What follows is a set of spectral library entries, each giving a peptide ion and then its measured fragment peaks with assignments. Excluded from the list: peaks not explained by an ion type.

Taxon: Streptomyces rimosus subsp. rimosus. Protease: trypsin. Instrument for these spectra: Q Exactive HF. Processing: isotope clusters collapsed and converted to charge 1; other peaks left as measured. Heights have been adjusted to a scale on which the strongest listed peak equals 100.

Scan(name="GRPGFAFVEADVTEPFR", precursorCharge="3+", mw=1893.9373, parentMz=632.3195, ms2=[(175.120,75,"y1"),(286.140,16,"int ADV"),(387.189,26,"int ADVT"),(419.241,47,"y3"),(498.243,21,"b5-NH3"),(548.285,30,"y4"),(586.312,33,"b6"),(649.333,91,"y5"),(705.385,22,"a7"),(733.380,100,"b7"),(748.400,40,"y6"),(804.459,19,"a8"),(832.447,50,"b8"),(863.426,56,"y7"),(934.469,51,"y8"),(961.492,26,"b9"),(1063.507,37,"y9"),(1147.558,41,"b11")])
P(correct): 99%

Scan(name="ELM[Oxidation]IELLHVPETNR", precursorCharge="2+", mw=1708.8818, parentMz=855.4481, ms2=[(175.119,23,"y1"),(197.128,6,"int VP"),(215.140,16,"a2"),(243.134,17,"b2"),(326.171,10,"b3-CH4SO"),(372.159,25,"b3-H2O"),(390.170,18,"b3"),(390.211,5,"y3"),(485.244,7,"b4-H2O"),(503.256,8,"b4"),(568.300,6,"b5-CH4SO"),(599.284,5,"y5-NH3"),(614.288,9,"b5-H2O"),(616.306,100,"y5"),(632.298,13,"b5"),(681.383,7,"b6-CH4SO"),(715.376,44,"y6"),(734.382,6,"y12²⁺"),(745.387,12,"b6"),(852.435,78,"y7"),(931.525,7,"b8-CH4SO"),(965.519,51,"y8"),(995.527,11,"b8"),(1078.603,32,"y9"),(1094.601,11,"b9"),(1207.645,33,"y10"),(1320.732,25,"y11"),(1403.766,10,"y12-CH4SO")])
P(correct): 99%